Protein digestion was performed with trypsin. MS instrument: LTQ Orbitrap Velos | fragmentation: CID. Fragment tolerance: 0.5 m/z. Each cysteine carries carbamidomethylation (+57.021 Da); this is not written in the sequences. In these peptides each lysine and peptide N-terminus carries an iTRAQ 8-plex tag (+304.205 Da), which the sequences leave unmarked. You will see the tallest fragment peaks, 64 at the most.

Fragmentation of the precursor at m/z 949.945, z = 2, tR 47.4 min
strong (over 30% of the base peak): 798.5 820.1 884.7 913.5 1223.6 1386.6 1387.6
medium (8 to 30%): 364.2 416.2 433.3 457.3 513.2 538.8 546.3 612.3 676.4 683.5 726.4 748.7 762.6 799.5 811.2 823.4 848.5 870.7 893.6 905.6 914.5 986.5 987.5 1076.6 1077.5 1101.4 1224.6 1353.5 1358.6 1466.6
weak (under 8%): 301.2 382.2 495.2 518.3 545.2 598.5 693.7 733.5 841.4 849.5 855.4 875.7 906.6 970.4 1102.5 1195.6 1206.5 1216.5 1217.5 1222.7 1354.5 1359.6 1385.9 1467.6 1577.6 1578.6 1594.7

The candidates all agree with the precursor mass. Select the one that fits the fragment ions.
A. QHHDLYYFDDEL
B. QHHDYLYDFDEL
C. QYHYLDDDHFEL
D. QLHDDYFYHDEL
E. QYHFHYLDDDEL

Candidate D: QLHDDYFYHDEL. Matched fragment ions of the b and y series: 7 for A, 8 for B, 7 for C, 23 for D and 6 for E.

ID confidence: almost certain
Fragment ions: {"513.2": "y_4", "676.4": "y_5", "823.4": "y_6", "986.5": "y_7", "1101.4": "y_8", "1216.5": "y_9", "1353.5": "y_10", "1466.6": "y_11", "433.3": "b_1", "546.3": "b_2", "683.5": "b_3", "798.5": "b_4", "913.5": "b_5", "1076.6": "b_6", "538.8": "b_6(2+)", "1223.6": "b_7", "612.3": "b_7(2+)", "1386.6": "b_8", "762.6": "b_9(2+)", "820.1": "b_10(2+)", "884.7": "b_11(2+)", "495.2": "y_4-H2O", "1206.5": "b_7-NH3", "518.3": "a_2", "1195.6": "a_7", "799.5": "b_4 13C", "914.5": "b_5 13C", "987.5": "y_7 13C", "1077.5": "b_6 13C", "1102.5": "y_8 13C", "1217.5": "y_9 13C", "1224.6": "b_7 13C", "1354.5": "y_10 13C", "1387.6": "b_8 13C", "1467.6": "y_11 13C"}